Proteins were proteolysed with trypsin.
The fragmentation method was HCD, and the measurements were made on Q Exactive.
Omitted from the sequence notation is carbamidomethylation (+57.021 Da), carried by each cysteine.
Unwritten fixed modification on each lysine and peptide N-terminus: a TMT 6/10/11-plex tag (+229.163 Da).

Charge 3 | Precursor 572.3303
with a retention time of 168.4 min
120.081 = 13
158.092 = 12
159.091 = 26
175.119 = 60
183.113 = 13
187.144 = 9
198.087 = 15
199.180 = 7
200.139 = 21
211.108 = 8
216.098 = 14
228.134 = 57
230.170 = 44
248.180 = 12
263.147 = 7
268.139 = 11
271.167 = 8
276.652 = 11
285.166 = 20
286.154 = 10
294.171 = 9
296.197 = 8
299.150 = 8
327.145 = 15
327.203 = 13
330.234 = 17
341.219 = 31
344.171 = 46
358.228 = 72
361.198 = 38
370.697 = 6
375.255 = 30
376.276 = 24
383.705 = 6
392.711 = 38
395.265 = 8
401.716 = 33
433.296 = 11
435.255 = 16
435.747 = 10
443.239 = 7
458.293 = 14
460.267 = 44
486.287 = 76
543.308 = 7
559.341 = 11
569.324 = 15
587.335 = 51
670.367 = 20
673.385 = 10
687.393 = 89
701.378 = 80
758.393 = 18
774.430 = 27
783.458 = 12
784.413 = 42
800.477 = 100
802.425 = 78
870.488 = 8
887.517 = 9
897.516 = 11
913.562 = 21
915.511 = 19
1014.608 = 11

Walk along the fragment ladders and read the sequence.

Precursor: m/z 572.3303; charge: 3+; neutral mass: 1713.969 Da.

Starting from water plus a proton (19.018), the y series reads from the C-terminus:
y1 175.119: +156.101 = R
y2 361.198: +186.079 = W
y3 460.267: +99.069 = V
y5 687.393: +227.126 = possibly A + R, or L/I + N, or Q + V (order not shown)
y6 800.477: +113.084 = L/I
y7 913.562: +113.085 = L/I
y8 1014.608: +101.046 = T
What is left from the last y ion to MH+: 700.37 = an unresolved gap

b series, read from the N-terminus, beginning at a proton (1.007):
b1 358.228: +357.221 = Q with the terminal +229.16
b2 486.287: +128.059 = Q
b3 587.335: +101.048 = T
b4 701.378: +114.043 = N
b5 802.425: +101.047 = T
b6 915.511: +113.086 = L/I

Together the steps give QQTNTLL{227.126}VWR, with each open stretch written as its mass. Read L as L or I.

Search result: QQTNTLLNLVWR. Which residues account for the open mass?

Gap 227.126 -> NL (227.127)
Total: 1713.973 Da calculated, 1713.969 Da from the precursor.

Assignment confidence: near certain, 99%
Peak annotations: {"y1-17": 158.092, "immonium W": 159.091, "y1": 175.119, "int TN-18": 198.087, "int LN-28": 200.139, "int TN": 216.098, "int LN": 228.134, "intact tag": 230.170, "int VW": 286.154, "int NLV": 327.203, "a1": 330.234, "int LLN": 341.219, "y2-17": 344.171, "b1": 358.228, "y2": 361.198, "y3-17": 443.239, "a2": 458.293, "y3": 460.267, "b2": 486.287, "a3": 559.341, "b3-18": 569.324, "b3": 587.335, "y5-17": 670.367, "a4": 673.385, "y5": 687.393, "b4": 701.378, "a5": 774.430, "y6-17": 783.458, "b5-18": 784.413, "y6": 800.477, "b5": 802.425, "a6": 887.517, "y7": 913.562, "b6": 915.511, "y8": 1014.608}